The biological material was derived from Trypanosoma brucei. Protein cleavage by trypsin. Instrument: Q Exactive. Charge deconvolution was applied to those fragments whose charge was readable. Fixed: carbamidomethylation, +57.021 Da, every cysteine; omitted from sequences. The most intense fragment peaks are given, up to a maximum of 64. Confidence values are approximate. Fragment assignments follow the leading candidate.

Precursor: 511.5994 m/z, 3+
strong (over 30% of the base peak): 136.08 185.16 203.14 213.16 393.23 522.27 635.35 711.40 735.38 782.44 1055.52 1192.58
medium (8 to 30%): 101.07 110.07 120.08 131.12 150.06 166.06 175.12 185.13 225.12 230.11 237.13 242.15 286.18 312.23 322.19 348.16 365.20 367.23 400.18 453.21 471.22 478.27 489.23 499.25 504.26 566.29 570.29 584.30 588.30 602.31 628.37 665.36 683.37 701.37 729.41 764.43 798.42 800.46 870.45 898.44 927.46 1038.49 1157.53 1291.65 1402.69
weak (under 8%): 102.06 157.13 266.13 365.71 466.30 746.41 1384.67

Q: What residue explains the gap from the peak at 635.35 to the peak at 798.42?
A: The step is 163.07; tyrosine (Y) has residue mass 163.06 and matches it.

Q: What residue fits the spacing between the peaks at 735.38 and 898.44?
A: Gap: 163.06 | Match: tyrosine (Y) | Residue mass: 163.06

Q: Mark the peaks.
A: y1 at 175.12, y2 at 322.19, y3 at 393.23, y4 at 522.27, y5 at 635.35, y6 at 798.42, y7 at 927.46, y8 at 1055.52, y9 at 1192.58, y10 at 1291.65, b2 at 242.15, b4 at 478.27, b6 at 735.38, b7 at 898.44, y4-18 at 504.26, y8-17 at 1038.49, y11-17 at 1402.69, b2-17 at 225.12, a7 at 870.45, imm. Q at 101.07, imm. E at 102.06, imm. H at 110.07, imm. F at 120.08, imm. Y at 136.08

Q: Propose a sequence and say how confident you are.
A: LQVHQEYLEAFR
Confidence: 0.99

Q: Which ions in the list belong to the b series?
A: b2, b4, b6 and b7.

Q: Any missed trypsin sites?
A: No missed cleavages.

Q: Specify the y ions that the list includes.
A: y1, y2, y3, y4, y5, y6, y7, y8, y9 and y10.

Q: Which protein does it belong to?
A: 69 kDa paraflagellar rod protein (PFRA, P22225), residues 437 to 448 (shared; other genes: 1).